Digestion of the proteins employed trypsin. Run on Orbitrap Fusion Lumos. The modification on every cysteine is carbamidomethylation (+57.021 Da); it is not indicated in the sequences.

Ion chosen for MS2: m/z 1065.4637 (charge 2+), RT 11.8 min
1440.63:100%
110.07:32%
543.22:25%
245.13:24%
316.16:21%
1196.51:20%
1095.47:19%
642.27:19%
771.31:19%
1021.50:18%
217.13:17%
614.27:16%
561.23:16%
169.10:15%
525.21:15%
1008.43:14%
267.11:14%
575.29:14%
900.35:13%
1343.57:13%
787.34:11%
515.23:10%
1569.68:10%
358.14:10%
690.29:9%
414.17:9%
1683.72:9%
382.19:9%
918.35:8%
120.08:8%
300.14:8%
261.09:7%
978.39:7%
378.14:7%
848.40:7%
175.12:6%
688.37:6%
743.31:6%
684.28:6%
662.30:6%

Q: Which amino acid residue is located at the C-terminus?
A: R (arginine).

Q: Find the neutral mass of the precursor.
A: 2128.913 Da. Working: subtract the proton mass 1.00728 from the m/z, then multiply by 2.

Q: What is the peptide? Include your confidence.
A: FPAMNEPFTSCCIGSAGQR (0.99)

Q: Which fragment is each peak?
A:
mz,ion
120.08,imm F
169.10,PA internal
175.12,y1
217.13,a2
245.13,b2
300.14,PAM internal
316.16,b3
543.22,PAMNE internal
575.29,y6
662.30,a6
688.37,y7
690.29,b6
787.34,b7
848.40,y8
1008.43,y9
1095.47,y10
1196.51,y11
1343.57,y12
1440.63,y13
1569.68,y14
1683.72,y15